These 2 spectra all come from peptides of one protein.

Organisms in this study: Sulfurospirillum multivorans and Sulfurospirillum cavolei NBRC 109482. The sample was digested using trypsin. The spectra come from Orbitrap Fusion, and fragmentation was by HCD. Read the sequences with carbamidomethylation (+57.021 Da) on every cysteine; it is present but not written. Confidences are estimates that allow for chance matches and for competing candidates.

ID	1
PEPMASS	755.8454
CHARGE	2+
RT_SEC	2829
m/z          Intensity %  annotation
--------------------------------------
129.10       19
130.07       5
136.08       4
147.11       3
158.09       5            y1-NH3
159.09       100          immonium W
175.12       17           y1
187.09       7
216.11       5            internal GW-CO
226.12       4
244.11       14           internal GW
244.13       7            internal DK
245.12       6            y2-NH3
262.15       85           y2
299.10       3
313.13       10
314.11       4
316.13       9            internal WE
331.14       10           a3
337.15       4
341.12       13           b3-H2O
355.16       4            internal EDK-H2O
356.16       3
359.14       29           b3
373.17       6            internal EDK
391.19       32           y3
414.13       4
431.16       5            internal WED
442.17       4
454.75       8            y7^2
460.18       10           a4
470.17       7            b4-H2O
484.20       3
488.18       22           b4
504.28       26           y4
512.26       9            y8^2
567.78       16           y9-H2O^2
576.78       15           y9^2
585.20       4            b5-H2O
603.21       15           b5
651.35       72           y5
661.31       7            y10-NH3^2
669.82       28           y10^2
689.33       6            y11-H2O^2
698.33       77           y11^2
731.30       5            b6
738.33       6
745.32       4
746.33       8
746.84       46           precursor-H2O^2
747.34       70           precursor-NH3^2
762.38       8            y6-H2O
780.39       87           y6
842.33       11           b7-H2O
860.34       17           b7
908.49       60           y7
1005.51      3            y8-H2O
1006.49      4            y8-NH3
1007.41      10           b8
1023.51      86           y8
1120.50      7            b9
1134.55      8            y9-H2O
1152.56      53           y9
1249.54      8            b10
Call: N[+0.9840]GWEDKEFIESR
Certainty: 99%

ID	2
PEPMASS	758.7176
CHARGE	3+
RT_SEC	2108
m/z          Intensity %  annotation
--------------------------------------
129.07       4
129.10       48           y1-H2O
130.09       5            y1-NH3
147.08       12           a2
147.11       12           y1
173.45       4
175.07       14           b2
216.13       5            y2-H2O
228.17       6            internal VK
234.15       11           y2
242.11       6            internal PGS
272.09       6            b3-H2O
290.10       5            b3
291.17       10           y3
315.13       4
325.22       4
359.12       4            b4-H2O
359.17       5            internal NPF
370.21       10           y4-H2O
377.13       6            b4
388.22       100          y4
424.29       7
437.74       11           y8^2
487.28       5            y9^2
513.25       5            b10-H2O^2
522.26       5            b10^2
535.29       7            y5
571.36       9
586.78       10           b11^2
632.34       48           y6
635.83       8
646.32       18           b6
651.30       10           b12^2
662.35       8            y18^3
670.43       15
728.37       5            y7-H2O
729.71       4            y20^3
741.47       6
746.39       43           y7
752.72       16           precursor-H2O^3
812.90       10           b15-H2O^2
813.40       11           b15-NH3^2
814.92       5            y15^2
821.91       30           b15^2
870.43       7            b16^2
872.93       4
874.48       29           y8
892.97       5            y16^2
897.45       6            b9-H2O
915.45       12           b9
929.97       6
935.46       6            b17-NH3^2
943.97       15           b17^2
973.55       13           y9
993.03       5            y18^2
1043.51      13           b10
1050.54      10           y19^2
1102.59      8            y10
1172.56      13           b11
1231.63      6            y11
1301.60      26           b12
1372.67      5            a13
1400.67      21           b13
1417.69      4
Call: SSDSIRPATQEEVKNPFPGSK
Certainty: 99%

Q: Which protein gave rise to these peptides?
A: Formate dehydrogenase, catalytic subunit alpha FdhA (fdhA3, A0AA86AQU3, Sulfurospirillum multivorans).

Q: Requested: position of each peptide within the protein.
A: SSDSIRPATQEEVKNPFPGSK (36-56), NGWEDKEFIESR (285-296).

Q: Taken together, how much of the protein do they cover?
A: Out of 945 residues, 33; that is 3%.